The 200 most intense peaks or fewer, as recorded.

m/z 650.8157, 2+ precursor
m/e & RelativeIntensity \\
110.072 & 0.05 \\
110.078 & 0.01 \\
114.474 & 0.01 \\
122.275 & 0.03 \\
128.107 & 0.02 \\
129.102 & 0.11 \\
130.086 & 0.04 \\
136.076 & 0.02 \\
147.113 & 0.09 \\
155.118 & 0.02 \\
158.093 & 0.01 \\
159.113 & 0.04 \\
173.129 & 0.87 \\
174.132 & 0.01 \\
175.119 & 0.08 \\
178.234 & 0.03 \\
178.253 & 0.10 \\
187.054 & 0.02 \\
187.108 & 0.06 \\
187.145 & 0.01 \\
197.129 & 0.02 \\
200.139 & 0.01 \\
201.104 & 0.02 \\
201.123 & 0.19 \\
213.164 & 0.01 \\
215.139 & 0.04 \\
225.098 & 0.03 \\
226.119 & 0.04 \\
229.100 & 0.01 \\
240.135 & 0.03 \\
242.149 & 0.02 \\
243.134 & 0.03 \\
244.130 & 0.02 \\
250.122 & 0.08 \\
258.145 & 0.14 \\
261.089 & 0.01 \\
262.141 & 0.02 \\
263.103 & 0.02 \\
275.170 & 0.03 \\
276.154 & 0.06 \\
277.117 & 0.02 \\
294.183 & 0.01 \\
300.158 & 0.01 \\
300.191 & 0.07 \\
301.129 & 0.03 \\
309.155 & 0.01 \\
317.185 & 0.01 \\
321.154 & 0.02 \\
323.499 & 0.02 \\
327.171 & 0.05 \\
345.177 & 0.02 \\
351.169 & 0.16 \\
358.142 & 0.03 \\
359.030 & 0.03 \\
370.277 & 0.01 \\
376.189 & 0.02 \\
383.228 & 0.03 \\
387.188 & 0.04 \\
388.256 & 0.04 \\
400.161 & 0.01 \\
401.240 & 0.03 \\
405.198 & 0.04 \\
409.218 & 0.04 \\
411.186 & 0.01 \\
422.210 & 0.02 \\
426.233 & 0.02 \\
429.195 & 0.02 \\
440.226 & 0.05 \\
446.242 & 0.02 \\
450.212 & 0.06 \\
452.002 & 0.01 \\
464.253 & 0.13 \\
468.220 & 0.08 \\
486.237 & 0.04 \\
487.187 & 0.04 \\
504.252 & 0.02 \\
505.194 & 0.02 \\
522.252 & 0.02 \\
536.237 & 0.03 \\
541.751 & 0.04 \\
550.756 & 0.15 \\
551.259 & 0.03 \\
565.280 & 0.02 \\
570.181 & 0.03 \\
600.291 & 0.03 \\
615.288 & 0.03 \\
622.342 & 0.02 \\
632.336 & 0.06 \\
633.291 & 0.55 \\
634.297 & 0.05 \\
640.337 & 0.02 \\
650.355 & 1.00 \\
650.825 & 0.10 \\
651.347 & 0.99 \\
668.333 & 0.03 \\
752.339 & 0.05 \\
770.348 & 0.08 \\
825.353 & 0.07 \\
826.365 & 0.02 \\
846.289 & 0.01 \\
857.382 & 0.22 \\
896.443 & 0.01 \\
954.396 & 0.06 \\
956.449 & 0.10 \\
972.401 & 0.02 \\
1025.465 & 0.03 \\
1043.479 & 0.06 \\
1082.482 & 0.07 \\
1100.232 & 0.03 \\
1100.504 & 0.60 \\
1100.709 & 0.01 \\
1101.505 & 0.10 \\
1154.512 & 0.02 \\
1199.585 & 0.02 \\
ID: TVGSVSHPMEEK
Probability correct: 0.99
PTMs: none | Formula: C54H89N15O20S | Bond coverage: 11 of 11 | Precursor neutral mass: 1299.617 Da | Specificity: one end was not made by the enzyme | Residues whose order the peaks leave open: none
Assignments: y1 = 147.113; y2 = 276.154; y3 = 405.198; y4 = 536.237; y5 = 633.291; y6 = 770.348; y7 = 857.382; y7^2 = 429.195; y8 = 956.449; y9 = 1043.479; y9^2 = 522.252; y10 = 1100.504; y10^2 = 550.756; y11 = 1199.585; y11^2 = 600.291; b2 = 201.123; b3 = 258.145; b4 = 345.177; b7 = 668.333; b10 = 1025.465; b11 = 1154.512; y1-H2O = 129.102; y1-NH3 = 130.086; y3-H2O = 387.188; y5-H2O = 615.288; y6-H2O = 752.339; y10-H2O = 1082.482; y10-H2O^2 = 541.751; b3-H2O = 240.135; b4-H2O = 327.171; b5-H2O = 426.233; a2 = 173.129; a4 = 317.185; a7 = 640.337; int SV-CO = 159.113; int SV = 187.108; int PM-CO = 201.104; int SH = 225.098; int VGS-H2O = 226.119; int PM = 229.100; int VGS = 244.130; int ME = 261.089; int PME = 358.142; int PMEE = 487.187; Imm-H = 110.072; a2+i = 174.132; y10^2+i = 551.259; y5+i = 634.297; y10+i = 1101.505

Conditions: The sample was prepared from Moorella thermoacetica ATCC 39073. Experimental condition: strain: ATCC 39073. Protein digestion was performed with trypsin. The instrument in this experiment was Orbitrap Fusion Lumos; ions were fragmented by HCD.